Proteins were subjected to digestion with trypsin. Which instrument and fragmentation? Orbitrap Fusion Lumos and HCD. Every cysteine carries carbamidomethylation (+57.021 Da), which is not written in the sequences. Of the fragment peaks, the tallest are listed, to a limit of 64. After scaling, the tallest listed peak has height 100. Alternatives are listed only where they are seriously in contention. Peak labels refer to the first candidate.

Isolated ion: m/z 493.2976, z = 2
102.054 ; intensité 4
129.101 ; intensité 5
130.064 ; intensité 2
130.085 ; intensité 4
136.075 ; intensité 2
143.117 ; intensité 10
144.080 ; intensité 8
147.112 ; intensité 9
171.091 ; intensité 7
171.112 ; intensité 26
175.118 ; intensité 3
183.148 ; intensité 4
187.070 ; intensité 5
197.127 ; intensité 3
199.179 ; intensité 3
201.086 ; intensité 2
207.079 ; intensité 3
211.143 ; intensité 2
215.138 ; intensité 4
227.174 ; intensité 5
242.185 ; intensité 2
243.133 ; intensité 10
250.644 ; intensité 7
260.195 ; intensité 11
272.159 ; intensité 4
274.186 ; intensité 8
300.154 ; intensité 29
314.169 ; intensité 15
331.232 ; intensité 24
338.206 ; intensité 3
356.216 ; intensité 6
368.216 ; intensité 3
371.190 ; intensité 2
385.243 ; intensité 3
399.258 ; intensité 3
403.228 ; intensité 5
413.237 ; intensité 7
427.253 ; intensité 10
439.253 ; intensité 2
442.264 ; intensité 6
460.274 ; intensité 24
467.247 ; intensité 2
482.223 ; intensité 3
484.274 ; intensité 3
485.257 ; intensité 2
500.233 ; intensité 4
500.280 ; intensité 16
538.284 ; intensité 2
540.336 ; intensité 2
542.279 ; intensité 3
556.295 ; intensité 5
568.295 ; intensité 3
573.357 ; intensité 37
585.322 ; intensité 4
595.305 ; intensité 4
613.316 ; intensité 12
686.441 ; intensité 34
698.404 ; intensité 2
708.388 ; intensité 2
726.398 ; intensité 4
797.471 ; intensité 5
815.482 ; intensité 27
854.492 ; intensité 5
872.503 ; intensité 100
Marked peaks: 147.11 = y1 +K; 260.20 = y2 +L; 331.23 = y3 +A; 460.27 = y4 +E; 573.36 = y5 +L; 686.44 = y6 +L; 815.48 = y7 +E; 872.50 = y8 +G; 171.11 = b2 +LG; 300.15 = b3 +E; 413.24 = b4 +L; 726.40 = b7 +LEA; 129.10 = y1-H2O; 130.09 = y1-NH3; 242.19 = y2-H2O; 442.26 = y4-H2O; 797.47 = y7-H2O; 854.49 = y8-H2O; 708.39 = b7-H2O; 143.12 = a2; 272.16 = a3; 385.24 = a4; 698.40 = a7; 187.07 = int. GE; 199.18 = int. LL-CO; 201.09 = int. EA; 215.14 = int. EL-CO; 227.17 = int. LL; 243.13 = int. EL; 314.17 = int. LEA; 338.21 = int. ELL-H2O; 356.22 = int. ELL; 427.25 = int. LLEA; 485.26 = int. ELLE; 102.05 = imm E
First choice: LGELLEALK
Certainty: firm, 99%
PTMs: none | Precursor error: -5.0 ppm | Share of listed intensity explained: 78% | Backbone bonds with an ion: 8 of 8 | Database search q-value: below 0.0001